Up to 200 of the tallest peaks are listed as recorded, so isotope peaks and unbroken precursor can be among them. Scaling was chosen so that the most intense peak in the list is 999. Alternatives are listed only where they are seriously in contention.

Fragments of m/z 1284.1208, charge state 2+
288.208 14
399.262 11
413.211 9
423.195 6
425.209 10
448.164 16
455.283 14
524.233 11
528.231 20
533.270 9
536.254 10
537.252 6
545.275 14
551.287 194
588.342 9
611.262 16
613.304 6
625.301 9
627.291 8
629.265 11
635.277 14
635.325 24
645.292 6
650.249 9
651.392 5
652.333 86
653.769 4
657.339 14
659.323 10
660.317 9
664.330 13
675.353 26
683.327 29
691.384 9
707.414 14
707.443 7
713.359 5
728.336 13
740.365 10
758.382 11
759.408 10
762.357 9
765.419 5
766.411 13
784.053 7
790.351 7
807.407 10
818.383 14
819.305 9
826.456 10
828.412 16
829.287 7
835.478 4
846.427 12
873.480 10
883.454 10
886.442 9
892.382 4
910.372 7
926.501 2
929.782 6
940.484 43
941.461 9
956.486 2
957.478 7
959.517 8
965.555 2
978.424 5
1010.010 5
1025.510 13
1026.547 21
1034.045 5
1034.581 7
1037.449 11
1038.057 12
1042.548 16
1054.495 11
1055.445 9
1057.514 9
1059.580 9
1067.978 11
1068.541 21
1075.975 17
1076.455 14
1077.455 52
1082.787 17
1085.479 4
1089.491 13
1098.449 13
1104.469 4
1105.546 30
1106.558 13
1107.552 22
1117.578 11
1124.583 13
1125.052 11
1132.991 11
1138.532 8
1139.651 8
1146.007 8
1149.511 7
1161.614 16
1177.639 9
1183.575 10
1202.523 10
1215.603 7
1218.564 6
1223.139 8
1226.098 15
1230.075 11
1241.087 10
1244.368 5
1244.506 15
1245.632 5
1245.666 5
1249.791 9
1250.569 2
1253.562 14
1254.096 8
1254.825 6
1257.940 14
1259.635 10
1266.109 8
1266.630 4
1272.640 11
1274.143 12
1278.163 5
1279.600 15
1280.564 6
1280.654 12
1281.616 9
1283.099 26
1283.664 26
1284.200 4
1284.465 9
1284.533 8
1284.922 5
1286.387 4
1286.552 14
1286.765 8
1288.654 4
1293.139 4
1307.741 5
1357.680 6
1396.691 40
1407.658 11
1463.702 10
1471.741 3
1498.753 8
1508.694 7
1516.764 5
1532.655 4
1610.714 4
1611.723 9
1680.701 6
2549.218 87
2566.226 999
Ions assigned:
y(5) 551.287
y(6) +T 652.333
y(7) +L 765.419
y(10) +PQD 1105.546
y(11) +C[Propionamide] 1279.600
y(12) +Q 1407.658
y(13) +T 1508.694
b(7) 659.323
b(8) +V 758.382
b(13) 1288.654
y(5)-H2O 533.270
b(6)-H2O 528.231
b(8)-H2O 740.365
b(10)-H2O 940.484
y(10) isotope 1106.558
Peptide: GGC[Propionamide]ASVIVSLTTQC[Propionamide]PQDLTPYSGK
Certainty: probable
Chemical formula: C109H179N29O38S2 | Calculated mass: 2566.2407 Da | Intensity explained: 16% | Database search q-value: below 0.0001 | Species: Homo sapiens | Precursor neutral mass: 2566.227 Da | Order not fixed by the main ion series: G1-I7, S9-T11, P15-D17, P20-K24

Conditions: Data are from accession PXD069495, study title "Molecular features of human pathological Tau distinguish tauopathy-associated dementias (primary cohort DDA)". The sample derives from Homo sapiens. Proteolytic enzyme: trypsin. MS instrument: timsTOF Pro.